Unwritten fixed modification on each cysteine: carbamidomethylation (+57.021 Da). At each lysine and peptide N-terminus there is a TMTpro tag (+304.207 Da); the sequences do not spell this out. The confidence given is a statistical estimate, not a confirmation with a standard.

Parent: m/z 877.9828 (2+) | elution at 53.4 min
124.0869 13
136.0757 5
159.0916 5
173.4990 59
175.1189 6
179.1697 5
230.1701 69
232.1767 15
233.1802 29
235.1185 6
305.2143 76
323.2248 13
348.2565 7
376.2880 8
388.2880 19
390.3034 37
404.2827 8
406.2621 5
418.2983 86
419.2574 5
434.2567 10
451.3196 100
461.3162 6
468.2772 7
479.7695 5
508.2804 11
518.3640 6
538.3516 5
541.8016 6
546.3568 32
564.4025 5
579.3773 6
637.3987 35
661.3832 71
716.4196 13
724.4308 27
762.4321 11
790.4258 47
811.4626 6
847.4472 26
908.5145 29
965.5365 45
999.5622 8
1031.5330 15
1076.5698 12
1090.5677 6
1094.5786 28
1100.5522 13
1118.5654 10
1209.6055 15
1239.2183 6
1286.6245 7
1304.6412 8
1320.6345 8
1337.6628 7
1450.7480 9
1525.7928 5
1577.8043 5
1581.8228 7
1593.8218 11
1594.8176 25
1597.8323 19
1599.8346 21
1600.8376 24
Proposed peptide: LQDEGPSSWK
Chance of being right: 99%
Chemical formula: C66[13C]14H125N15[15N]4O24 | Calculated mass: 1753.9496 Da | Precursor error: +0.8 ppm | Explained intensity: 61% | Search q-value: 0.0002 | Neutral mass: 1753.951 Da | Order taken from the database: none
Matched peaks: {"451.3196": "y1+", "418.2983": "b1+", "305.2143": "tag ion", "661.3832": "b3+", "790.4258": "b4+", "965.5365": "y6+", "390.3034": "a1+", "637.3987": "y2+", "546.3568": "b2+", "908.5145": "y5+", "1094.5786": "y7+", "724.4308": "y3+", "847.4472": "b5+", "1031.5330": "b7+", "1209.6055": "y8+", "1100.5522": "b8-H2O+", "1076.5698": "y7-H2O+", "762.4321": "a4+", "1118.5654": "b8+", "1304.6412": "b9+", "1320.6345": "y9-NH3+", "1337.6628": "y9+", "1286.6245": "b9-H2O+", "811.4626": "y4+", "518.3640": "a2+", "1090.5677": "a8+", "159.0916": "imm W"}

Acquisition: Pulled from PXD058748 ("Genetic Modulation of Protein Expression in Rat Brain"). Origin (species): Rattus norvegicus. Sample conditions: material: whole brain. Proteins were subjected to digestion with trypsin. MS/MS on Orbitrap Fusion, fragmentation by HCD.